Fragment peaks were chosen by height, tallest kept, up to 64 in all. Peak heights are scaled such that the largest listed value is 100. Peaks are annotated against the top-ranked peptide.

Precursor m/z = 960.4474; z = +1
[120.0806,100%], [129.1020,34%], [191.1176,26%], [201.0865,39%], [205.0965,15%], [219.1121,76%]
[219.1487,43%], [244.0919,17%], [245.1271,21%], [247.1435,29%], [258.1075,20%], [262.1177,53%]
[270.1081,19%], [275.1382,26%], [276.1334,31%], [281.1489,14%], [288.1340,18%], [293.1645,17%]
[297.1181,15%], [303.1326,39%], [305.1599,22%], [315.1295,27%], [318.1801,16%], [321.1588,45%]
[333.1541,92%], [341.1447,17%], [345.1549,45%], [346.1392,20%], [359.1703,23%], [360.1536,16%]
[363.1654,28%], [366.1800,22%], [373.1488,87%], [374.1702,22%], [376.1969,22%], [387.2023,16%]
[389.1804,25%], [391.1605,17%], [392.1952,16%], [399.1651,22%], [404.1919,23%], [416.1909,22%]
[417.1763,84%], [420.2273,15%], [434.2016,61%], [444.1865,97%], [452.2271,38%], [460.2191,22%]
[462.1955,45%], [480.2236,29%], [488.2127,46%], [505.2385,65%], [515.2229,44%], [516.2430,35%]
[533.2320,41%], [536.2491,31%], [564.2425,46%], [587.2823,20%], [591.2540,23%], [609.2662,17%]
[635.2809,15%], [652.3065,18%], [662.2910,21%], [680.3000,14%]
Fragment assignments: 281.15 = y2 +VY | 201.09 = b2 +AE | 258.11 = b3 +G | 315.13 = b4 +G | 462.20 = b5 +F | 533.23 = b6 +A | 680.30 = b7 +F | 297.12 = b4-H2O | 444.19 = b5-H2O | 515.22 = b6-H2O | 662.29 = b7-H2O | 434.20 = a5 | 505.24 = a6 | 652.31 = a7 | 244.09 = EGG internal | 262.12 = GGF internal | 276.13 = GFA internal | 318.18 = AFV internal | 333.15 = GGFA internal | 366.18 = FAF internal | 391.16 = EGGF internal | 120.08 = imm(F)
ID: AEGGFAFVY (confident, 99%)
Chemical formula: C47H61N9O13
Theoretical neutral mass: 959.4389 Da
Mass error: +1.3 ppm
Share of listed intensity explained: 41%
Cleavages seen: 6 of 8
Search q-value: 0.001
Protein match: Cyclin-G-associated kinase (GAK, O14976)
Protein positions: 47-55
Measured neutral mass: 959.440 Da
Residues the ladder does not order: A1-E2, V8-Y9

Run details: The analysed material came from Homo sapiens. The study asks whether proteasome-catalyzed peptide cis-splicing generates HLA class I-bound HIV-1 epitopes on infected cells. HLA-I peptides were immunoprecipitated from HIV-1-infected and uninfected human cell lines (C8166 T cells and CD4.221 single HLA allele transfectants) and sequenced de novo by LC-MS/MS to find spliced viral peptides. Which protease was used? None; the peptides were measured undigested. The instrument in this experiment was Orbitrap Fusion Lumos.